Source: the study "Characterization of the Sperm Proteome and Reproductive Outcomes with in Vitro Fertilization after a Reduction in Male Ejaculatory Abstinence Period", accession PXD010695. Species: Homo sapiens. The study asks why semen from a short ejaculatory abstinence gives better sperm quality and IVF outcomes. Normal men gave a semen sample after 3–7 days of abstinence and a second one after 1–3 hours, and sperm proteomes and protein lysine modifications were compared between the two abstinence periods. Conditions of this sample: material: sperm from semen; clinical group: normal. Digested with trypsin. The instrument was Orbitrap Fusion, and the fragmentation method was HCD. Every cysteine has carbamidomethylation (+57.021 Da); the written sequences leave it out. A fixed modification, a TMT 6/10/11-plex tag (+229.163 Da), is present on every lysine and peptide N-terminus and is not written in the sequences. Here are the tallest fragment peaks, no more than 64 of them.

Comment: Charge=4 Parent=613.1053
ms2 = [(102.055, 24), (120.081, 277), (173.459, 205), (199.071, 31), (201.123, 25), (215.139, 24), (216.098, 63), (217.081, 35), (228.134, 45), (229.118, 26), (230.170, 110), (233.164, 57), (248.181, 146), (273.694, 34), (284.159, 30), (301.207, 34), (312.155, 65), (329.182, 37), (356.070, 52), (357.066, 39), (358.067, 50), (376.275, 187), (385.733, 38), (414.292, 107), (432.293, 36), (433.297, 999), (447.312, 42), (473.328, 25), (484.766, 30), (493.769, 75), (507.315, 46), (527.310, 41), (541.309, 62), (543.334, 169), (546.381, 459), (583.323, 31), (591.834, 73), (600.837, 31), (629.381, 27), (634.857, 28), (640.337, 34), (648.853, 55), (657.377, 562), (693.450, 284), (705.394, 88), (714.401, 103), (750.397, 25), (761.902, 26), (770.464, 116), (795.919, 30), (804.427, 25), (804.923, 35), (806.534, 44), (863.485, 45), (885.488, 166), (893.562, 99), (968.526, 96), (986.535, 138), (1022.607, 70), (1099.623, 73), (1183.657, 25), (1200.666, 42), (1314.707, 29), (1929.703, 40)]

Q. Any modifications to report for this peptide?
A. No.

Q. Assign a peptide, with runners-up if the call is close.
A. AIENIDTLTNLESLFLGK
P(correct): 0.99

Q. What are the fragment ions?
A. 376.275 [y1] | 433.297 [y2] | 546.381 [y3] | 273.694 [y3²⁺] | 693.450 [y4] | 806.534 [y5] | 893.562 [y6] | 1022.607 [y7] | 301.207 [b1] | 414.292 [b2] | 543.334 [b3] | 657.377 [b4] | 770.464 [b5] | 885.488 [b6] | 986.535 [b7] | 1099.623 [b8] | 1200.666 [b9] | 1314.707 [b10] | 968.526 [b7-H2O] | 629.381 [a4] | 199.071 [int(DT-H2O)] | 201.123 [int(SL)] | 215.139 [int(TL)] | 216.098 [int(TN)] | 217.081 [int(DT)] | 228.134 [int(NI)] | 229.118 [int(ID)] | 329.182 [int(LTN)] | 102.055 [E immonium] | 120.081 [F immonium] | 230.170 [intact tag]

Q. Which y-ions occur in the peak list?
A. y1, y2, y3, y4, y5, y6 and y7.

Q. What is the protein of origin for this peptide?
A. Protein phosphatase 1 regulatory subunit 7 (PPP1R7, Q15435), residues 200 to 217.

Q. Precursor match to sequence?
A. Theoretical m/z 613.1043; mass error +1.6 ppm.